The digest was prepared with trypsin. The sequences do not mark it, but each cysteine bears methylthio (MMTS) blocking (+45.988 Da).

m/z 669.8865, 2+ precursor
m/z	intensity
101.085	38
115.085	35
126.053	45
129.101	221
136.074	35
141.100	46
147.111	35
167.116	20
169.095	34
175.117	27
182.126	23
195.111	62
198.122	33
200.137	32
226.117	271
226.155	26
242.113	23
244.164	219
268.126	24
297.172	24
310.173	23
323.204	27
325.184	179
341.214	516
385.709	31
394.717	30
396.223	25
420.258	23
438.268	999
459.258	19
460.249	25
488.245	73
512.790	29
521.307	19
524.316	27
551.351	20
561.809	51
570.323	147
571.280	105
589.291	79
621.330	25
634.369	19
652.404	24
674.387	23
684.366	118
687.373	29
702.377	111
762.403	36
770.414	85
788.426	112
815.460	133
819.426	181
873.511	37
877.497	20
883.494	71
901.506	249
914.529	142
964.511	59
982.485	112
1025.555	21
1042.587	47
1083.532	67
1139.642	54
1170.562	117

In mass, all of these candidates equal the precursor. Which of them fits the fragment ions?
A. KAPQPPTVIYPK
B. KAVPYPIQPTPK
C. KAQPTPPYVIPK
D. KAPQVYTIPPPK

Choose D, KAPQVYTIPPPK.

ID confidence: 0.99
Annotation: y4 at 438.27, y3 at 341.21, internal PQ at 226.12, b8 at 901.51, y1-H2O at 129.10, y2 at 244.16, internal PQV at 325.18, y10^2 at 570.32, y8 at 914.53, y7 at 815.46, b7 at 788.43, internal PQVYTI at 702.38, b7-H2O at 770.41, internal PQVYT at 589.29, internal PQVY at 488.25, b8-H2O at 883.49, internal PP at 195.11, y10 at 1139.64, y10-NH3^2 at 561.81, y9 at 1042.59, internal AP-CO at 141.10, a8 at 873.51, Y immonium at 136.07, y1 at 147.11, internal AP at 169.10, internal PQ-CO at 198.12, b2 at 200.14, b7-H2O^2 at 385.71, b7^2 at 394.72, y9-H2O^2 at 512.79, b6 at 687.37, y3-H2O at 323.20, b5 at 524.32, y2-H2O at 226.16, internal APQV at 396.22, y6 at 652.40, y4-H2O at 420.26, b2-H2O at 182.13, y9-NH3 at 1025.56, internal PP-CO at 167.12, y5 at 551.35